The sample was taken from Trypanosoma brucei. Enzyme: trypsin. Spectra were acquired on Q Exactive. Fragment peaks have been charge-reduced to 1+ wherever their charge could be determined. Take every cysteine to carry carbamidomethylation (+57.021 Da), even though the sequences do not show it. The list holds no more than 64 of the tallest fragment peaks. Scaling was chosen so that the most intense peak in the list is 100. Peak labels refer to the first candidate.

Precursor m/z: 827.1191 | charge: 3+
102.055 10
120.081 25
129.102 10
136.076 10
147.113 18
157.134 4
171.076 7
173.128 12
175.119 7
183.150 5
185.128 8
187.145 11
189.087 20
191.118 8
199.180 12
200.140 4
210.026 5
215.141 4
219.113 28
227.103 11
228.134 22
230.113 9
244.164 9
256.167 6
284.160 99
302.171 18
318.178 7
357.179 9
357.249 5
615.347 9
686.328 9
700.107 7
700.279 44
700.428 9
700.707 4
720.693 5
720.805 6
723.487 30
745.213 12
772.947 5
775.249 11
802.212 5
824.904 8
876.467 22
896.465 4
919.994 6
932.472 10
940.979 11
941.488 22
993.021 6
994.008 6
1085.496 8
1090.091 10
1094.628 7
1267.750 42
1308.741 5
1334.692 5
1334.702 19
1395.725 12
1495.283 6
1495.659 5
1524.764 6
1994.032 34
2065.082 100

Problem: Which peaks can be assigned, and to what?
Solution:
ion	m/z
y1	147.113
y3	357.249
y6	723.487
y9	1094.628
y11	1308.741
y15^2	876.467
y16^2	940.979
y17	1994.032
y18	2065.082
b2	189.087
b3	302.171
y1-H2O	129.102
y16-NH3^2	932.472
b2-H2O	171.076
b3-H2O	284.160
int. IA-CO	157.134
int. IA	185.128
int. TL-CO	187.145
int. NL-CO	200.140
int. TL	215.141
int. EP	227.103
int. NL	228.134
int. LEN	357.179
imm E	102.055
y16^2 isotope	941.488

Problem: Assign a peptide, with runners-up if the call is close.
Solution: STLIALENLESDVNQEPIRPLK (near certain, 99%)

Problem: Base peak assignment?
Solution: The signal at m/z 2065.082 is annotated y18: the last 18 residues (ALENLESDVNQEPIRPLK), charge 1+.

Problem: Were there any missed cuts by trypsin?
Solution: The peptide contains none.

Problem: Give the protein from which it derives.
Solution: Uncharacterized protein (Tb11.01.5240, Q382H0), residues 278 to 299.